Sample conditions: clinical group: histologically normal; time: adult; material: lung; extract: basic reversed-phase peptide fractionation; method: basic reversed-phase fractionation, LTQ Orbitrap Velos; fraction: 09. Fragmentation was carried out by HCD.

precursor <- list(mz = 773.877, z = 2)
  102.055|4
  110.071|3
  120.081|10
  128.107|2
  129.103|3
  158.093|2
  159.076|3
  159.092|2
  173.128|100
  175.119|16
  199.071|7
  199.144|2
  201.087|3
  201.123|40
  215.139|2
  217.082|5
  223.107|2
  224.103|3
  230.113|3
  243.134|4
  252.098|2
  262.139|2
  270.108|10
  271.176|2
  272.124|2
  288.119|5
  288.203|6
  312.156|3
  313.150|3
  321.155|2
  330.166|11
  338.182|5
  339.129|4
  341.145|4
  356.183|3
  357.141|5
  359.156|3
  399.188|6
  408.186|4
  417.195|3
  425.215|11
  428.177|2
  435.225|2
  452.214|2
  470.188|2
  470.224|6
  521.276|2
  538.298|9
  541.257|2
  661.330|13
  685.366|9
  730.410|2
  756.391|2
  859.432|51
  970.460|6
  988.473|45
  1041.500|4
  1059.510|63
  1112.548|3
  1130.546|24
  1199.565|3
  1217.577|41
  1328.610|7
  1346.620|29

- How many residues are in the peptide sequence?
  Its length is 14 residues.

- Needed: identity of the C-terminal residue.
  R = arginine.

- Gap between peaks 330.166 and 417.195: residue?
  The step is 87.029; serine (S) has residue mass 87.032 and matches it.

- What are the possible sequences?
  1. SIESAAESSFLSYR - 99%

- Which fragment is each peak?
  102.06  immonium E
120.08  immonium F
158.09  y1-NH3
159.08  SA internal
173.13  a2
175.12  y1
199.07  ES-H2O internal
201.09  AE internal
201.12  b2
215.14  IE-CO internal
217.08  ES internal
230.11  SAA internal
243.13  IE internal
270.11  ESA-H2O internal
272.12  AAE internal
288.12  ESA internal
312.16  b3-H2O
321.16  y2-NH3
330.17  b3
338.18  y2
359.16  ESAA internal
399.19  b4-H2O
408.19  y3-NH3
417.20  b4
425.22  y3
435.23  SSFL internal
470.22  b5-H2O
521.28  y4-NH3
538.30  y4
541.26  b6-H2O
685.37  y5
859.43  y7
970.46  y8-H2O
988.47  y8
1041.50  y9-H2O
1059.51  y9
1130.55  y10
1199.57  y11-H2O
1217.58  y11
1328.61  y12-H2O
1346.62  y12

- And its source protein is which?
  Macrophage mannose receptor 1 (MRC1, P22897), residues 1272 to 1285.

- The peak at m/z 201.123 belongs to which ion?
  m/z 201.123 = b2; the first 2 residues (SI), charge 1+.